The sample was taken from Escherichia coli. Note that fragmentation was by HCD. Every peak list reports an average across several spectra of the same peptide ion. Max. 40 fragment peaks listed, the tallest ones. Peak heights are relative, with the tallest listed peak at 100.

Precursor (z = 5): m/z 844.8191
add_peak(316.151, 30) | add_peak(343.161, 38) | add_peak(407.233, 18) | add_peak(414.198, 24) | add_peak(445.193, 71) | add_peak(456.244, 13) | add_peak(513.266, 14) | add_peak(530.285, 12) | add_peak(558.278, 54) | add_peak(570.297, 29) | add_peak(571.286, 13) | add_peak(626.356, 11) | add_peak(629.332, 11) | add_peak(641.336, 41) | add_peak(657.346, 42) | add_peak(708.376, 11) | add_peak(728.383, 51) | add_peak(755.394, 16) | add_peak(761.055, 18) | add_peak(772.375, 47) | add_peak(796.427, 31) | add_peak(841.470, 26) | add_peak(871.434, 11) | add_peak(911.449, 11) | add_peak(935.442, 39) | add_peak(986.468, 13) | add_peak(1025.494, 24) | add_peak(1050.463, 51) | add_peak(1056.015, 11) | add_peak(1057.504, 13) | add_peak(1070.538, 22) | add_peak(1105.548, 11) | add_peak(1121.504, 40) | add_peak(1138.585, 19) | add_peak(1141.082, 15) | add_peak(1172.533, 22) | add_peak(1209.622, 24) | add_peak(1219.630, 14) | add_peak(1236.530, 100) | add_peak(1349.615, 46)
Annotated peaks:
796.427  y6
911.449  y7
456.244  y7(2+)
1025.494  y8
513.266  y8(2+)
1138.585  y9
1209.622  y10
1056.015  b18(2+)
1105.548  b19(2+)
1141.082  b20(2+)
761.055  b20(3+)
ID: ETC(cam)HEVLKELGTKDDLLEVAMELEN(deam)IALNDPYFIEK (low, 60%)